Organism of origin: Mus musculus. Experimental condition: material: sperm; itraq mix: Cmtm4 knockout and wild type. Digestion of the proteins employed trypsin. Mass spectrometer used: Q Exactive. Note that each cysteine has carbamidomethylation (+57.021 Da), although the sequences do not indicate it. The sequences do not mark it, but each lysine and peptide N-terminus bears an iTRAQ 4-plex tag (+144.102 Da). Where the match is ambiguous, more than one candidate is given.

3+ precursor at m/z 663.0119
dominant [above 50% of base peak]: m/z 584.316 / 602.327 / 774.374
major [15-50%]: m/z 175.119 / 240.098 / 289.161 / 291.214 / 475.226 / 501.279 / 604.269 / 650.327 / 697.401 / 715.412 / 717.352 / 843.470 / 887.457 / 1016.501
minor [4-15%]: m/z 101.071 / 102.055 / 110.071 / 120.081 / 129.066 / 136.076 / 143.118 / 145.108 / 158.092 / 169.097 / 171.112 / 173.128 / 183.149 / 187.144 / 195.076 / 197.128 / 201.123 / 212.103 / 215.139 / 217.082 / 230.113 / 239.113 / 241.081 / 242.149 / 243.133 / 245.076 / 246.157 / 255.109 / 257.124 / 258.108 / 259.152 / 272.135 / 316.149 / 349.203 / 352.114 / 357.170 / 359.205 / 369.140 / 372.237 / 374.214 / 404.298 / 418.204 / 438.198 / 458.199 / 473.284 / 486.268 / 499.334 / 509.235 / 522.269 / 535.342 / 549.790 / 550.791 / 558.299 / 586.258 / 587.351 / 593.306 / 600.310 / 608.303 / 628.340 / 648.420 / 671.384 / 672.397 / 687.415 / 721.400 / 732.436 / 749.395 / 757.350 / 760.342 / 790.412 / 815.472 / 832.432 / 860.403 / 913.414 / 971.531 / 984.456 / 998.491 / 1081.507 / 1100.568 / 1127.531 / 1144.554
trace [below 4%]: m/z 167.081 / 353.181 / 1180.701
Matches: {"NLETLQQELGIEGENR": 0.99}
Modifications: only the fixed ones | Chemical formula: C80[13C]3H139N24[15N]O31 | Error: -0.1 ppm | Matched intensity: 67% | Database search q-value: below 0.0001 | Protein: Mitochondrial inner membrane m-AAA protease component AFG3L2 (Afg3l2, Q8JZQ2) | Taxon: Mus musculus | Neutral mass: 1986.014 Da | Order not shown by the fragments: none
Fragment assignments: 774.374: y7, 602.327: b4, 584.316: b4-H2O, 475.226: y4, 604.269: y5, 501.279: b3, 887.457: y8, 715.412: b5, 843.470: b6, 175.119: y1, 289.161: y2, 697.401: b5-H2O, 717.352: y6, 240.098: internal QE-H2O, 1016.501: y9, 101.071: Imm-Q, 259.152: b1, 145.108: tag ion, 258.108: internal QE, 372.237: b2, 1100.568: b8, 272.135: y2-NH3, 243.133: internal LE, 257.124: internal QQ, 1144.554: y10, 971.531: b7, 102.055: Imm-E, 143.118: internal LG-CO, 586.258: y5-H2O, 473.284: a3, 197.128: internal TL-H2O, 242.149: internal LQ, 215.139: internal TL, 230.113: internal QE-CO, 1127.531: y10-NH3, 418.204: y3, 757.350: y7-NH3, 458.199: y4-NH3, 158.092: y1-NH3, 998.491: y9-H2O, 687.415: a5, 171.112: internal LG, 187.144: internal TL-CO, 815.472: a6